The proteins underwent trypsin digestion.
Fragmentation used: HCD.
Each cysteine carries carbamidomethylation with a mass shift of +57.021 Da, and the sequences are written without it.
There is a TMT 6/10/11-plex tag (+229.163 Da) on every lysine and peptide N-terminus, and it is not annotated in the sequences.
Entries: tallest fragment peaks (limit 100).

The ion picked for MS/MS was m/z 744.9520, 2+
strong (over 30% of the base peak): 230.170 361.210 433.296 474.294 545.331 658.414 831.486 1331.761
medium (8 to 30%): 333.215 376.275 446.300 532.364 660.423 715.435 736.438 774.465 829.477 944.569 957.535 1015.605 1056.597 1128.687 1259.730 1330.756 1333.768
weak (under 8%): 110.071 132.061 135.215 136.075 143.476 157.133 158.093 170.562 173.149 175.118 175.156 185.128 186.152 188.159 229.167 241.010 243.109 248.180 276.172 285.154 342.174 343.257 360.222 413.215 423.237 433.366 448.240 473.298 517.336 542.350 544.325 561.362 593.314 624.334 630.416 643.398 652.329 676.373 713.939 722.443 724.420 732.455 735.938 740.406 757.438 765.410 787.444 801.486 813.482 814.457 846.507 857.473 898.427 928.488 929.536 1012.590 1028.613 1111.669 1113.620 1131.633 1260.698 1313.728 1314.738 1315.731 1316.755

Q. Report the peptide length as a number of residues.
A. A total of 10 residues.

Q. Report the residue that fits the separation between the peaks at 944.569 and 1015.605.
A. The distance between the peaks is 71.036, which fits the residue mass of alanine (A), 71.037.

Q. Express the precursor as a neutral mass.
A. 1487.889 Da [(m/z − 1.00728) × 2].

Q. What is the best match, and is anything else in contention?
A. {"MLALGNQVGK": "99%"}

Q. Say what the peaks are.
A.
ion	m/z
int. LA-CO	157.133
int. LA	185.128
intact tag	230.170
int. NQ	243.109
int. LGN	285.154
a1	333.215
int. NQV	342.174
b1	361.210
y1	376.275
int. LGNQ	413.215
y2	433.296
a2	446.300
b2	474.294
a3	517.336
y3	532.364
b3	545.331
a4	630.416
y4-NH3	643.398
b4	658.414
y4	660.423
b5	715.435
precursor-H2O^2	735.938
precursor-NH3^2	736.438
y5-NH3	757.438
y5	774.465
a6	801.486
y6-NH3	814.457
b6	829.477
y6	831.486
a7	929.536
y7	944.569
b7	957.535
y8	1015.605
a8	1028.613
b8	1056.597
y9-NH3	1111.669
b9	1113.620
y9	1128.687

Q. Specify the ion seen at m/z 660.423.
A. The peak at m/z 660.423 is y4: the last 4 residues (QVGK), charge 1+.

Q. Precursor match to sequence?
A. Calculation gives m/z 744.9523, hence an error of -0.3 ppm.